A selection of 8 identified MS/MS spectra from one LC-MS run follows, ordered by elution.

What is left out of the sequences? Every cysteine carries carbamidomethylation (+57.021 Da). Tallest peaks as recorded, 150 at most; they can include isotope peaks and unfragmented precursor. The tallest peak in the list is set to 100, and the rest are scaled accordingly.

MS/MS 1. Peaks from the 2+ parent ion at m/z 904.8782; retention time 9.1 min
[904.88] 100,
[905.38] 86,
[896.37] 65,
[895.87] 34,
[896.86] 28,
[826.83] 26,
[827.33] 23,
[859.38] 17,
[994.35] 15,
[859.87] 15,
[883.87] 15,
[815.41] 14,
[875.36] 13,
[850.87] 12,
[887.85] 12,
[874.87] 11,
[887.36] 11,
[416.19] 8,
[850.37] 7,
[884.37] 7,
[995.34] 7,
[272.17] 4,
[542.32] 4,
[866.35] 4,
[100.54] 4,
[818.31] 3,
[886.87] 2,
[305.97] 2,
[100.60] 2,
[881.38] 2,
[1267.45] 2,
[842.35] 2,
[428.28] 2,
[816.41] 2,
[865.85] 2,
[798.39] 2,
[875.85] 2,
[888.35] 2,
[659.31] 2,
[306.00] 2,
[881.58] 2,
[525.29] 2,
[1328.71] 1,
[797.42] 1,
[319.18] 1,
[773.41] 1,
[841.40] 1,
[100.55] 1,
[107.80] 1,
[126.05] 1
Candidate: RGSNCGCSDSGENRPR (confidence 90%)
Monoisotopic mass: 1807.7438 Da; Matched intensity: 65%
Fragment assignments:
y2: 272.17
y3: 428.28
y4-NH3: 525.29
y4: 542.32
y7-NH3: 798.39
y7: 815.41
y7 isotope: 816.41
y15-NH3²⁺: 818.31
y15²⁺: 826.83
y15²⁺ isotope: 827.33
parent-H2O²⁺: 895.87
parent-NH3²⁺: 896.37
parent²⁺: 904.88
parent²⁺ isotope: 905.38
b9: 994.35
b12: 1267.45

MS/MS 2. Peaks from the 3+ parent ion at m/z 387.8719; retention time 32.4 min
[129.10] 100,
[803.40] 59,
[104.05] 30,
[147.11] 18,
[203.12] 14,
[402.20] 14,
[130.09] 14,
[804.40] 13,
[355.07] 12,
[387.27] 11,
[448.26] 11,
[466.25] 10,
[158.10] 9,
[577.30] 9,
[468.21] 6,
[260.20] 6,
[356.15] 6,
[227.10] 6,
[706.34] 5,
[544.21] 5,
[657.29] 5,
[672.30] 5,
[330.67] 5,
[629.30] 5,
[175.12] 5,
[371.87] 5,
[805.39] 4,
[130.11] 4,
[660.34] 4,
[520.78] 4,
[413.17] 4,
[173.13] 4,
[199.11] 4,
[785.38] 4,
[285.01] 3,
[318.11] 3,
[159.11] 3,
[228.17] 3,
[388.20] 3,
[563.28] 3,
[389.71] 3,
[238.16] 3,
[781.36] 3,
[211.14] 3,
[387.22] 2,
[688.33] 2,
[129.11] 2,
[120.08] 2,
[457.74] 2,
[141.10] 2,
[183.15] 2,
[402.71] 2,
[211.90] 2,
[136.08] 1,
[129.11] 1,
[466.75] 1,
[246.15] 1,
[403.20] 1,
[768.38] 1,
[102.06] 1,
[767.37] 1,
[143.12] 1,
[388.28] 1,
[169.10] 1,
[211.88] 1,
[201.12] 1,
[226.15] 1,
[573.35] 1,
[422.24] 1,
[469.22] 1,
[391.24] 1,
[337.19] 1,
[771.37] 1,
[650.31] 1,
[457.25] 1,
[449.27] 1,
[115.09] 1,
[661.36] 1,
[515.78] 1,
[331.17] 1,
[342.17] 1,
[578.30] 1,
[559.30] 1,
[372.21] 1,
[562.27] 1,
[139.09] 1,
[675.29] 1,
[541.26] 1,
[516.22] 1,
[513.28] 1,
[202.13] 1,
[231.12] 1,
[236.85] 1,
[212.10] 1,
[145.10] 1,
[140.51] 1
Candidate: MVKPEEGMLK (confidence 99%)
Monoisotopic mass: 1160.5934 Da; Matched intensity: 70%
Fragment assignments:
imm. E: 102.06
imm. M: 104.05
y1-H2O: 129.10
y1-NH3: 130.09
y1: 147.11
internal PE-CO: 199.11
a2: 203.12
internal KP: 226.15
internal PE: 227.10
internal VK: 228.17
b2: 231.12
y2: 260.20
internal EGM: 318.11
internal PEE: 356.15
y3: 391.24
y7²⁺: 402.20
y7²⁺ isotope: 402.71
y7²⁺ 2nd isotope: 403.20
internal PEEG: 413.17
y4: 448.26
y4 isotope: 449.27
y8-H2O²⁺: 457.25
y8-NH3²⁺: 457.74
y8²⁺: 466.25
y8²⁺ isotope: 466.75
y9²⁺: 515.78
internal PEEGM: 544.21
y5: 577.30
internal PEEGML: 657.29
y6-H2O: 688.33
y6: 706.34
b7: 771.37
y7-H2O: 785.38
y7: 803.40
y7 isotope: 804.40

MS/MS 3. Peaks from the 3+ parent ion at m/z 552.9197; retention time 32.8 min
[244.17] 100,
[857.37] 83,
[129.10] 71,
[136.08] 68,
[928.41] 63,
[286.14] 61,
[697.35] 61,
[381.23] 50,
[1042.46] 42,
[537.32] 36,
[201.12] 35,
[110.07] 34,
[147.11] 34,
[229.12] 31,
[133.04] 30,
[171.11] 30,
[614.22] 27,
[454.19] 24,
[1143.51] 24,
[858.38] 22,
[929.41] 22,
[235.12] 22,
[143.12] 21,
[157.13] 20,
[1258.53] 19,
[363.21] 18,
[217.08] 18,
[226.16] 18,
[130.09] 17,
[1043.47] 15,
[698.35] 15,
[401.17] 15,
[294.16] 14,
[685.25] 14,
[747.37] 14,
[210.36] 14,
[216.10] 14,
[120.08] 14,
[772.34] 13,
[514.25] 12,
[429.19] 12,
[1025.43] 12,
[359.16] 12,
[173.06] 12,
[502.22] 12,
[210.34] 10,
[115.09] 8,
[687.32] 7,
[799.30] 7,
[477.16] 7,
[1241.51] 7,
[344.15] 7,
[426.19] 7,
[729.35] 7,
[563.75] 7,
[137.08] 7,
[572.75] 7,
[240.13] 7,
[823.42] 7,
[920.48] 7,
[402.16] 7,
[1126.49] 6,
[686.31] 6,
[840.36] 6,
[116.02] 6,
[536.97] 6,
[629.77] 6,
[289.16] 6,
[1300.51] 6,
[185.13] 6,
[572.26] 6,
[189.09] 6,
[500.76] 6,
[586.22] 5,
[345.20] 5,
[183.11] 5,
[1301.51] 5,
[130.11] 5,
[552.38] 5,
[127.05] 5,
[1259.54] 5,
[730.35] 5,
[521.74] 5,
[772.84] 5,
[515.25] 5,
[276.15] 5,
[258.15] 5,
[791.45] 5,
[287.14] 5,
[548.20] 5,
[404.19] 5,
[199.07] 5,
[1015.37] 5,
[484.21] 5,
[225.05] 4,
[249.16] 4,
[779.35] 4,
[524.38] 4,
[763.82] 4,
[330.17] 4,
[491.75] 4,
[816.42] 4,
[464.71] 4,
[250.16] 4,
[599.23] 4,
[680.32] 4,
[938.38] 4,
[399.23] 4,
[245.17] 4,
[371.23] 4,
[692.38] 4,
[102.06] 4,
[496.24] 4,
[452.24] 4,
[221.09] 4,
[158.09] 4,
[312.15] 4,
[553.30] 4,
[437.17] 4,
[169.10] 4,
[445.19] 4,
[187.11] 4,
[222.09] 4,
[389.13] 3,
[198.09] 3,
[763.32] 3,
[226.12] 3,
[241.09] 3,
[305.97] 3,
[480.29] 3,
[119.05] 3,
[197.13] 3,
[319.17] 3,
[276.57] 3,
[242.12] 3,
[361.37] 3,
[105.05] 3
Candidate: IGDLDTNACCGVHPK (confidence 99%)
Monoisotopic mass: 1655.7396 Da; Matched intensity: 73%
Fragment assignments:
imm. H: 110.07
y1-H2O: 129.10
y1-NH3: 130.09
y1-H2O isotope: 130.11
imm. C(cam): 133.04
a2: 143.12
y1: 147.11
b2: 171.11
internal GD: 173.06
internal DT-CO: 189.09
internal TN-H2O: 198.09
internal DT-H2O: 199.07
internal DL-CO: 201.12
internal TN: 216.10
internal DT: 217.08
y2-H2O: 226.16
internal DL: 229.12
internal HP: 235.12
y2: 244.17
y2 isotope: 245.17
a3: 258.15
b3: 286.14
internal TNA: 287.14
internal GVH: 294.16
internal LDT-H2O: 312.15
internal LDT: 330.17
internal DLD: 344.15
y3-H2O: 363.21
y3: 381.23
internal GDLD: 401.17
internal DTNA: 402.16
y7²⁺: 429.19
internal DLDT: 445.19
internal CGVH: 454.19
y8²⁺: 464.71
internal CCGV: 477.16
y4: 480.29
b5-H2O: 496.24
b5: 514.25
b5 isotope: 515.25
y9²⁺: 521.74
y5: 537.32
y10-NH3²⁺: 563.75
y10²⁺: 572.26
y10²⁺ isotope: 572.75
y11²⁺: 629.77
y6-NH3: 680.32
y12²⁺: 686.31
y6: 697.35
y6 isotope: 698.35
b7: 729.35
b7 isotope: 730.35
y14-NH3²⁺: 763.82
y14²⁺: 772.34
y14²⁺ isotope: 772.84
y7-NH3: 840.36
y7: 857.37
y7 isotope: 858.38
y8: 928.41
y8 isotope: 929.41
y9-NH3: 1025.43
y9: 1042.46
y9 isotope: 1043.47
y10-NH3: 1126.49
y10: 1143.51
y11-NH3: 1241.51
y11: 1258.53
y11 isotope: 1259.54

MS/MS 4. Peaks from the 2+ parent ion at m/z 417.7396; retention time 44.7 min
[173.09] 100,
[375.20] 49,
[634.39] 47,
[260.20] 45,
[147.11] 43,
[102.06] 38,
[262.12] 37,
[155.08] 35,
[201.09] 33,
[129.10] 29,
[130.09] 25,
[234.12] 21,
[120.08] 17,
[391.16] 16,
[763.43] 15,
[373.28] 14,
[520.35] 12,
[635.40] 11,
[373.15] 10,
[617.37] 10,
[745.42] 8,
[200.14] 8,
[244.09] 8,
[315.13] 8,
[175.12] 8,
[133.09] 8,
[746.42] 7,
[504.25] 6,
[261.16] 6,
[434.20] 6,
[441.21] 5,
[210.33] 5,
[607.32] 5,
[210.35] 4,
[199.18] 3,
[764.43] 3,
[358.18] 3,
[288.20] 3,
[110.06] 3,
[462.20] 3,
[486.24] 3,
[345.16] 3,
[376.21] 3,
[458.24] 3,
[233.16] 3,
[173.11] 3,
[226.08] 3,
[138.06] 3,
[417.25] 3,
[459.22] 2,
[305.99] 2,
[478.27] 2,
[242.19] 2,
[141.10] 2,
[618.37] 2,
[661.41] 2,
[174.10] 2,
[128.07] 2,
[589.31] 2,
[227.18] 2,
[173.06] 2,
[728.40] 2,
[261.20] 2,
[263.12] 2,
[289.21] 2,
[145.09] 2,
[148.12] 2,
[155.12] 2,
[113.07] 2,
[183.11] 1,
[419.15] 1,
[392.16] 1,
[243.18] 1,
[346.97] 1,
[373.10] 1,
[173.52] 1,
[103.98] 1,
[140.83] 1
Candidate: AENFIIK (confidence 99%)
Monoisotopic mass: 833.4647 Da; Matched intensity: 82%
Fragment assignments:
imm. E: 102.06
imm. F: 120.08
y1-H2O: 129.10
y1-NH3: 130.09
y1: 147.11
y1 isotope: 148.12
a2: 173.09
a2 isotope: 174.10
internal II-CO: 199.18
b2: 201.09
internal EN-H2O: 226.08
internal II: 227.18
internal FI-CO: 233.16
internal NF-CO: 234.12
y2-H2O: 242.19
internal EN: 244.09
y2: 260.20
internal FI: 261.16
y2 isotope: 261.20
internal NF: 262.12
internal NF isotope: 263.12
b3: 315.13
internal ENF-H2O: 373.15
y3: 373.28
internal NFI: 375.20
internal NFI isotope: 376.21
internal ENF: 391.16
a4: 434.20
b4: 462.20
internal ENFI: 504.25
y4: 520.35
y5-NH3: 617.37
y5-NH3 isotope: 618.37
y5: 634.39
y5 isotope: 635.40
y6-H2O: 745.42
y6-NH3: 746.42
y6: 763.43

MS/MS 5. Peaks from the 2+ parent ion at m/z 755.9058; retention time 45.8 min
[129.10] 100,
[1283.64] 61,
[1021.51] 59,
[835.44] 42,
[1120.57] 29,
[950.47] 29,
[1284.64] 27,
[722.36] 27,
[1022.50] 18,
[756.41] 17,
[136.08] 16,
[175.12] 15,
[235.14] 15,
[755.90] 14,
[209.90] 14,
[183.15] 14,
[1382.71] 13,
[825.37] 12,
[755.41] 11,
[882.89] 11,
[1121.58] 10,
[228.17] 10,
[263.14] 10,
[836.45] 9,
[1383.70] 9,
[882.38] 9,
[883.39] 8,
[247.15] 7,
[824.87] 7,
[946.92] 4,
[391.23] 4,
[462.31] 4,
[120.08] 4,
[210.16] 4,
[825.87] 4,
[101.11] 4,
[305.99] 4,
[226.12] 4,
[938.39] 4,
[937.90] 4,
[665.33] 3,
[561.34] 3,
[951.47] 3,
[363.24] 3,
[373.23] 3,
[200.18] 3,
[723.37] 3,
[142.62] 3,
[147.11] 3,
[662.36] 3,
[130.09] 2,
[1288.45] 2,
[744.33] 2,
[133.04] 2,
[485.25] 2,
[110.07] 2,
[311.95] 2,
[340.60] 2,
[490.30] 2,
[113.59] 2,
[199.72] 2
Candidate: KVYVADLGYNNVR (confidence 99%)
Monoisotopic mass: 1509.7940 Da; Matched intensity: 59%
Fragment assignments:
a1: 101.11
imm. Y: 136.08
y1: 175.12
a2: 200.18
b2-H2O: 210.16
b2: 228.17
internal VY-CO: 235.14
internal VY: 263.14
a3: 363.24
b3-H2O: 373.23
b3: 391.23
a4: 462.31
y4-NH3: 485.25
b4: 490.30
b5: 561.34
y6: 722.36
y7: 835.44
y7 isotope: 836.45
y8: 950.47
y8 isotope: 951.47
y9: 1021.51
y9 isotope: 1022.50
y10: 1120.57
y10 isotope: 1121.58
y11: 1283.64
y11 isotope: 1284.64
y12: 1382.71

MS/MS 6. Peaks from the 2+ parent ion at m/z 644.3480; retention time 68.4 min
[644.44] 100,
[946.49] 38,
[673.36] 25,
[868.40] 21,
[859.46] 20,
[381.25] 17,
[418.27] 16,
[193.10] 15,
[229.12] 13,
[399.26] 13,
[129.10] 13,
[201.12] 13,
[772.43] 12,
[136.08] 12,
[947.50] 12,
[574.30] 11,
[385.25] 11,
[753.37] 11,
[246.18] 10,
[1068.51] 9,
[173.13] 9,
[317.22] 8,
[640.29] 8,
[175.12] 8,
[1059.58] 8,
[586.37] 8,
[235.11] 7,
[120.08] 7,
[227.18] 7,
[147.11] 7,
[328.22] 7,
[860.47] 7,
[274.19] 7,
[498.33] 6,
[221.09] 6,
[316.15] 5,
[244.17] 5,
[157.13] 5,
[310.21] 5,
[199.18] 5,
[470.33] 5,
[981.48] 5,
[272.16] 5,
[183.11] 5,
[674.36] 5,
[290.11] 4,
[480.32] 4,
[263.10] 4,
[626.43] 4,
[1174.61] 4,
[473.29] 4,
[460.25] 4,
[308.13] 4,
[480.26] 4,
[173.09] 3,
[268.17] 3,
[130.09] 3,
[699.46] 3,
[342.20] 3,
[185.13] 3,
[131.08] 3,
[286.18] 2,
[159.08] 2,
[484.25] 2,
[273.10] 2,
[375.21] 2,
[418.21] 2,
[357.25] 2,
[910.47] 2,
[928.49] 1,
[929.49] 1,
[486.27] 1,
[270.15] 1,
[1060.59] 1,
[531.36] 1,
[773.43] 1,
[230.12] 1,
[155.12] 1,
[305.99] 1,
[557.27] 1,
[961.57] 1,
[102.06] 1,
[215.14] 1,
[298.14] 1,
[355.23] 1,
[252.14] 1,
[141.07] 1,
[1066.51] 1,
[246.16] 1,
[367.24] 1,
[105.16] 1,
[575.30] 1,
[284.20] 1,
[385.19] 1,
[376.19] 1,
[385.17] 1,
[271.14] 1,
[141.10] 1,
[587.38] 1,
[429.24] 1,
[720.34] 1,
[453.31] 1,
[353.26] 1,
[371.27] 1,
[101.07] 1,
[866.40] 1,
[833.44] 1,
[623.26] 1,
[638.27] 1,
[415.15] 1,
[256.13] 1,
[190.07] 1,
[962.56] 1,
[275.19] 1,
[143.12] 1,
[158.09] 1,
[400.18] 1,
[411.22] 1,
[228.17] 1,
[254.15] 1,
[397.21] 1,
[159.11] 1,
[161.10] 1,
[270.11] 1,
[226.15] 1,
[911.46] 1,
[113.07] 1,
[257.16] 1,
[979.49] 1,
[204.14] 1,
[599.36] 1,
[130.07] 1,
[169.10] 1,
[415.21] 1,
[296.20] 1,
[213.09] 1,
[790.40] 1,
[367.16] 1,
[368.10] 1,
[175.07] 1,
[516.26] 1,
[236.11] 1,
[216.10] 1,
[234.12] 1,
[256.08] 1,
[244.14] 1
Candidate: LDISSVVNGEVR (confidence 99%)
Monoisotopic mass: 1286.6830 Da; Matched intensity: 31%
Fragment assignments:
imm. E: 102.06
y1-NH3: 158.09
y1: 175.12
a2: 201.12
b2: 229.12
b2 isotope: 230.12
y2-NH3: 257.16
internal SVV-H2O: 268.17
internal VNG: 271.14
y2: 274.19
internal SVV: 286.18
internal DIS-H2O: 298.14
internal DIS: 316.15
b3: 342.20
internal VNGE: 400.18
b4-H2O: 411.22
b4: 429.24
y4: 460.25
b5: 516.26
y5-NH3: 557.27
y5: 574.30
y5 isotope: 575.30
y6: 673.36
y6 isotope: 674.36
y7: 772.43
y7 isotope: 773.43
y8: 859.46
y8 isotope: 860.47
y9-H2O: 928.49
y9-H2O isotope: 929.49
y9: 946.49
y9 isotope: 947.50
y10: 1059.58
y10 isotope: 1060.59
y11: 1174.61

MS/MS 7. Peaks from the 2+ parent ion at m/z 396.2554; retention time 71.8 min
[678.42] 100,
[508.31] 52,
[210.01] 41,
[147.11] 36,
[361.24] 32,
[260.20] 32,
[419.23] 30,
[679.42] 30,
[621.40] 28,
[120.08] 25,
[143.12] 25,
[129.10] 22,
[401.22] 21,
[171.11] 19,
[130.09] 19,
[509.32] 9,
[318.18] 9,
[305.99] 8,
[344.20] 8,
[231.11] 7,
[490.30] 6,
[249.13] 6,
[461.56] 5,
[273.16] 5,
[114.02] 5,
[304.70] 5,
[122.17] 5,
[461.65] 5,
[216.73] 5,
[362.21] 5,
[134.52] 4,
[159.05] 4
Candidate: LGIFTLK (confidence 99%)
Monoisotopic mass: 790.4953 Da; Matched intensity: 82%
Fragment assignments:
imm. F: 120.08
y1-H2O: 129.10
y1-NH3: 130.09
a2: 143.12
y1: 147.11
b2: 171.11
internal FT-H2O: 231.11
internal FT: 249.13
y2: 260.20
internal GIF: 318.18
internal IFT-H2O: 344.20
y3: 361.24
internal IFT: 362.21
internal GIFT: 419.23
y4-H2O: 490.30
y4: 508.31
y4 isotope: 509.32
y5: 621.40
y6: 678.42
y6 isotope: 679.42

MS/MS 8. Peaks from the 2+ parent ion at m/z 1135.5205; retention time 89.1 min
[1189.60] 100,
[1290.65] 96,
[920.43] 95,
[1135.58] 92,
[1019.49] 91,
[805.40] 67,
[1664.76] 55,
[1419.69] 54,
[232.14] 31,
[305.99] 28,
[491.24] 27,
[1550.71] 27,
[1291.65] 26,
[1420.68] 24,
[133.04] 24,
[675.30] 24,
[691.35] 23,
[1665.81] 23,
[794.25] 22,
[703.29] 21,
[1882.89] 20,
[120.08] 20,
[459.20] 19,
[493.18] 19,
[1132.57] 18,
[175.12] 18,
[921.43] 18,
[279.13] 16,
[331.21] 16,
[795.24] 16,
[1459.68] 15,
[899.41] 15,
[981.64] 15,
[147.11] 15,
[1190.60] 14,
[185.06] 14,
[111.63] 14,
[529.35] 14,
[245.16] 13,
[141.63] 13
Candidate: GGLCAFNMETGLVDNSLCVGR (confidence 99%)
Monoisotopic mass: 2269.0290 Da; Matched intensity: 71%
Fragment assignments:
imm. F: 120.08
imm. C(cam): 133.04
y1: 175.12
y2: 232.14
y3: 331.21
b5: 459.20
y4: 491.24
y6: 691.35
b7-NH3: 703.29
y7: 805.40
y8: 920.43
y8 isotope: 921.43
y9: 1019.49
y10: 1132.57
y11: 1189.60
y11 isotope: 1190.60
y12: 1290.65
y12 isotope: 1291.65
y13: 1419.69
y13 isotope: 1420.68
y14: 1550.71
y15: 1664.76
y17: 1882.89

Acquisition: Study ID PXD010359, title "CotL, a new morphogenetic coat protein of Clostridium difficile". The sample derives from Clostridioides difficile 630. Sample conditions: strain: 630; material: spores; extract: total spore proteins, urea 8 M. The proteins had been digested by trypsin. Acquisition details: instrument Q Exactive HF, fragmentation HCD.